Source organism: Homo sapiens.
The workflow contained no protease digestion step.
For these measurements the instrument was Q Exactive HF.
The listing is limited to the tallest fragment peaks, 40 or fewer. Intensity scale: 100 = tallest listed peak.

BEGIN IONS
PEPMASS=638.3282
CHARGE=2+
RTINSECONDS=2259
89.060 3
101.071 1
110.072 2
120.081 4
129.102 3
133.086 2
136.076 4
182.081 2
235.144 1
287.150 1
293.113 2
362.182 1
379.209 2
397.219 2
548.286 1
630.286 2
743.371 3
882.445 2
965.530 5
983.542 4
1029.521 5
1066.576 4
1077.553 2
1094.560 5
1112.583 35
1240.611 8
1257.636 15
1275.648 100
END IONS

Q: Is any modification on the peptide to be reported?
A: None.

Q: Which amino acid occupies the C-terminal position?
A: Tyrosine, Y.

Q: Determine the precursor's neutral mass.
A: The expression (m/z − 1.00728) × 2 evaluates to 1274.642 Da.

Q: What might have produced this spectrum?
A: QTFRLYREY (0.99)

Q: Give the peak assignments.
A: 1275.648 precursor, 1029.521 y7-NH3, 965.530 b7, 136.076 imm(Y), 120.081 imm(F), 743.371 y5, 882.445 y6-NH3, 1077.553 b8-NH3, 182.081 y1, 293.113 y2-H2O, 630.286 y4, 101.071 a1

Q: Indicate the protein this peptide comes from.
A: General transcription factor 3C polypeptide 1 (GTF3C1, Q12789), residues 1451 to 1459.

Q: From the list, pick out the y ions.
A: y1, y4 and y5.

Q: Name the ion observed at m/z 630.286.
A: Assignment for m/z 630.286: y4, i.e. the last 4 residues (YREY), charge 1+.